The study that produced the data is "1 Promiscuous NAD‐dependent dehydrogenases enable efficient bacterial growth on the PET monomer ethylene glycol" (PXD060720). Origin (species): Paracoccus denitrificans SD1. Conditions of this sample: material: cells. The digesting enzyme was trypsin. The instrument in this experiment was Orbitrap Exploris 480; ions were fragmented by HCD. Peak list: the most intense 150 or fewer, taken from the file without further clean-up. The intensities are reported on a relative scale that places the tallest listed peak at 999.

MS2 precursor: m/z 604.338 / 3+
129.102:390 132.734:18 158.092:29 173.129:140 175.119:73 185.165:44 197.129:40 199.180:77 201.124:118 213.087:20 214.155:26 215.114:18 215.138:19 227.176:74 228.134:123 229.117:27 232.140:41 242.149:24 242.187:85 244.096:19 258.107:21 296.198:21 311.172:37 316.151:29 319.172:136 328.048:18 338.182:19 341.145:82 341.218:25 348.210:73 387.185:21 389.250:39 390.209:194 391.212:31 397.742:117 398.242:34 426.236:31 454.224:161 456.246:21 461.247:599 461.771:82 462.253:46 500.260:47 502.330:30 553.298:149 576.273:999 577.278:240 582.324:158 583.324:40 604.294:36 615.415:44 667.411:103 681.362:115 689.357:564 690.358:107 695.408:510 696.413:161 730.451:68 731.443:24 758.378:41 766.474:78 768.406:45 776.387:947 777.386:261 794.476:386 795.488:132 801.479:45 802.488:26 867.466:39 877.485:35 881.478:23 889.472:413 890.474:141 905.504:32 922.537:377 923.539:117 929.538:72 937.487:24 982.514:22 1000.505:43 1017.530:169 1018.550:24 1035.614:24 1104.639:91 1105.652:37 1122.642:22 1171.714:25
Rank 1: KLPDGALVQLSLDAASGR (99%)
Explained intensity: 81%
Bond coverage: 13 of 17
Protein match: Beta sliding clamp (Pden_2834, A1B5X4)
Observed mass: 1809.992 Da
Order not fixed by the main ion series: K1-L2, P3-A6
Peak annotations: 158.092 [y1-NH3], 173.129 [internal LS-CO], 175.119 [y1], 201.124 [internal LS], 213.087 [internal PD], 214.155 [internal QL-CO], 215.114 [y2-NH3], 228.134 [internal VQ], 229.117 [internal LD], 232.140 [y2], 242.149 [internal QL], 242.187 [b2], 258.107 [internal DAA], 316.151 [internal SLD], 319.172 [y3], 341.145 [internal PDGA], 341.218 [internal LVQ], 348.210 [b7^2], 387.185 [internal SLDA], 390.209 [y4], 391.212 [y4 13C], 397.742 [b8^2], 398.242 [b8^2 13C], 461.247 [y5], 461.771 [b9^2], 462.253 [y5 13C], 500.260 [y10-H2O^2], 553.298 [internal PDGALV], 576.273 [y6], 577.278 [y6 13C], 582.324 [b6], 583.324 [b6 13C], 667.411 [a7], 689.357 [y7], 690.358 [y7 13C], 695.408 [b7], 696.413 [b7 13C], 758.378 [y8-H2O], 776.387 [y8], 777.386 [y8 13C], 794.476 [b8], 889.472 [y9], 890.474 [y9 13C], 905.504 [b9-NH3], 922.537 [b9], 923.539 [b9 13C], 1000.505 [y10-NH3], 1017.530 [y10], 1035.614 [b10], 1104.639 [b11-H2O], 1105.652 [b11-H2O 13C], 1122.642 [b11]